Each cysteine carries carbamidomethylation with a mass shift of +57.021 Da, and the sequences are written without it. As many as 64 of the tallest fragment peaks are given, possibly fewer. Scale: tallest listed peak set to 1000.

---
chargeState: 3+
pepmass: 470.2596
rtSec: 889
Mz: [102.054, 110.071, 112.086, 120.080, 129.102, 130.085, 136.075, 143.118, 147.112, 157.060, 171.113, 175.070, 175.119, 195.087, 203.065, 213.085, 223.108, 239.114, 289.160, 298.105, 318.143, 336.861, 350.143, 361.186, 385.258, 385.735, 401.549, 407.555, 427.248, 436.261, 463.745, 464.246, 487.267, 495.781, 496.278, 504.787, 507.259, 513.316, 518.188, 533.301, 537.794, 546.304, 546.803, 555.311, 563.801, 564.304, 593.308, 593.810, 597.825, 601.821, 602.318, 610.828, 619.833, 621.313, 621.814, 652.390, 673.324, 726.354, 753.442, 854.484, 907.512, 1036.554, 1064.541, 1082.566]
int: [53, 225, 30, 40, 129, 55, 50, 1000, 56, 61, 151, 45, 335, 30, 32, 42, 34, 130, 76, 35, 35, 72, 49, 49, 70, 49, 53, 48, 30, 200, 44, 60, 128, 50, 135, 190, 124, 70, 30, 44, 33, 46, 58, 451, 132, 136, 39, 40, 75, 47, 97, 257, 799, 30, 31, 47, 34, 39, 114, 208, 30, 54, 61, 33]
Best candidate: GIETHTTRQPLR
Est. probability: 0.99
PTMs: none
Elemental formula: C59H101N21O19
Theoretical neutral mass: 1407.7583 Da
Precursor mass error: -0.9 ppm
Explained intensity: 67%
Neutral mass: 1407.757 Da
Marked peaks: y1 = 175.119; y3 = 385.258; y4 = 513.316; y6(2+) = 385.735; y7(2+) = 436.261; y8(2+) = 504.787; y9(2+) = 555.311; y10(2+) = 619.833; b2 = 171.113; y5-NH3 = 652.390; y6-NH3 = 753.442; y7-NH3 = 854.484; y7-H2O(2+) = 427.248; y8-H2O(2+) = 495.781; y8-NH3(2+) = 496.278; y9-H2O(2+) = 546.304; y9-NH3(2+) = 546.803; y10-H2O(2+) = 610.828; a2 = 143.118; int(TH) = 239.114; E immonium = 102.054; H immonium = 110.071; R-NH3 immonium = 112.086

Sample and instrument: Sample details: run type: standard. Fragmentation type: HCD. These are synthetic peptides, not a digest.